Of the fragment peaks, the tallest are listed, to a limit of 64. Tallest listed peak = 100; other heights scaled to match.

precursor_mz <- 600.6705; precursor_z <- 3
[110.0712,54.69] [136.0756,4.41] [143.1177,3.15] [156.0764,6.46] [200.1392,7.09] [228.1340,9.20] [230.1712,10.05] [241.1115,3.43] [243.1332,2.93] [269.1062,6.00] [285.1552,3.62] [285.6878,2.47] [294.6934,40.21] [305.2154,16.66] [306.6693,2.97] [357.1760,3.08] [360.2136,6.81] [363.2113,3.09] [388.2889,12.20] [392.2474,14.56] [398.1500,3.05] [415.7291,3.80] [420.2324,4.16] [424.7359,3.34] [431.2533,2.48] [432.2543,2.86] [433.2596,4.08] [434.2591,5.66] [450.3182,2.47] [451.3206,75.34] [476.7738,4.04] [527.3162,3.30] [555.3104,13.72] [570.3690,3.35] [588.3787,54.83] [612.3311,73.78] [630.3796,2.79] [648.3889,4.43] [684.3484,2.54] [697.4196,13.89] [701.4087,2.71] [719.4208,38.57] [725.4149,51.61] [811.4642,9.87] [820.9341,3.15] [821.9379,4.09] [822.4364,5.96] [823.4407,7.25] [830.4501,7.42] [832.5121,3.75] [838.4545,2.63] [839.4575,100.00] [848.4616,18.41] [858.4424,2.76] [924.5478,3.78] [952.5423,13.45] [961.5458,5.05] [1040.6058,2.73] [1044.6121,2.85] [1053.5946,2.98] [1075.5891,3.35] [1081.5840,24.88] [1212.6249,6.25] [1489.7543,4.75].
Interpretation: (tmtpro)-SYGLNIEMHK(tmtpro)
Match probability: 0.99
Lower-ranked matches: none
Modifications: a TMTpro tag on the N-terminus and a TMTpro tag on K10; Share of listed intensity explained: 87%; Bonds covered: 9 of 9; Neutral mass: 1798.990 Da; Specificity: one end was not made by the enzyme
Annotation:
* 110.0712 = imm(H)
* 136.0756 = imm(Y)
* 200.1392 = int. LN-CO
* 228.1340 = int. LN
* 241.1115 = int. MH-CO
* 243.1332 = int. IE
* 269.1062 = int. MH
* 285.1552 = int. GLN
* 294.6934 = y2^2
* 305.2154 = tag ion
* 357.1760 = int. NIE
* 360.2136 = y3^2
* 392.2474 = b1
* 398.1500 = int. EMH
* 415.7291 = y4-H2O^2
* 424.7359 = y4^2
* 451.3206 = y1
* 527.3162 = a2
* 555.3104 = b2
* 570.3690 = y2-H2O
* 588.3787 = y2
* 612.3311 = b3
* 697.4196 = a4
* 701.4087 = y3-H2O
* 719.4208 = y3
* 725.4149 = b4
* 811.4642 = a5
* 822.4364 = b5-NH3
* 830.4501 = y4-H2O
* 839.4575 = b5
* 848.4616 = y4
* 924.5478 = a6
* 952.5423 = b6
* 961.5458 = y5
* 1053.5946 = a7
* 1075.5891 = y6
* 1081.5840 = b7
* 1212.6249 = b8

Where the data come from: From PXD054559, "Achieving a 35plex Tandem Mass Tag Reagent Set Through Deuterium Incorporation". The specimen is from Homo sapiens. Sample conditions: material: cells. The peptides result from digestion with trypsin. The method of fragmentation was HCD.